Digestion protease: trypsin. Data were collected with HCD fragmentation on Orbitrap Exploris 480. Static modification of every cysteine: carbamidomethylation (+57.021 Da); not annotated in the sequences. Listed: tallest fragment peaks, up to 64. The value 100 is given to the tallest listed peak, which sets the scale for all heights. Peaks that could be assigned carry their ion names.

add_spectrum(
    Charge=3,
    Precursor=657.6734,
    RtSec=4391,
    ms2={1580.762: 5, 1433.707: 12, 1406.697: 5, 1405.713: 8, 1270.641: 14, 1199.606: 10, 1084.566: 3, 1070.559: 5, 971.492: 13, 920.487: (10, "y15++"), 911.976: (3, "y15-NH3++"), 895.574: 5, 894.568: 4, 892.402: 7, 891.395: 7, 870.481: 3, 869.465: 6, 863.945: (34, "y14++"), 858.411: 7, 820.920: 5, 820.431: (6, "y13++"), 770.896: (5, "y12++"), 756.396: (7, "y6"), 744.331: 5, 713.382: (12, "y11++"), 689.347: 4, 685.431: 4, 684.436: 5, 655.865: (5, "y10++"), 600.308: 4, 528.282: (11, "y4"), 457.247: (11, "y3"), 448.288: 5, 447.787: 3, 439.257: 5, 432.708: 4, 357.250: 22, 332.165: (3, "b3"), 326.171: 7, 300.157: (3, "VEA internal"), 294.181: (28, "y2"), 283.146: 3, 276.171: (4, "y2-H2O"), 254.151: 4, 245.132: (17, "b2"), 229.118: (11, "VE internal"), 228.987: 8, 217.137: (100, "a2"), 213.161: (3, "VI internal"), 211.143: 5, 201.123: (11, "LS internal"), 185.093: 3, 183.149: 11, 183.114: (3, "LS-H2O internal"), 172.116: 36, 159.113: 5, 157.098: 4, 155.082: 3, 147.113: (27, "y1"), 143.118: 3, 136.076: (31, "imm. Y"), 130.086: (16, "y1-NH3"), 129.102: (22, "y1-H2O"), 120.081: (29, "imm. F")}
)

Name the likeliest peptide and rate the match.
1. MLSVDDRWVIVEAYFK, 99%

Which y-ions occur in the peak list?
y1, y2, y3, y4, y6, y10, y11, y12, y13, y14 and y15.

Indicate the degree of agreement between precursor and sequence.
Theoretical m/z = 657.6730, thus error = +0.6 ppm.

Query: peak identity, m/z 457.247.
The annotation at m/z 457.247 is y3, which stands for the last 3 residues (YFK), charge 1+.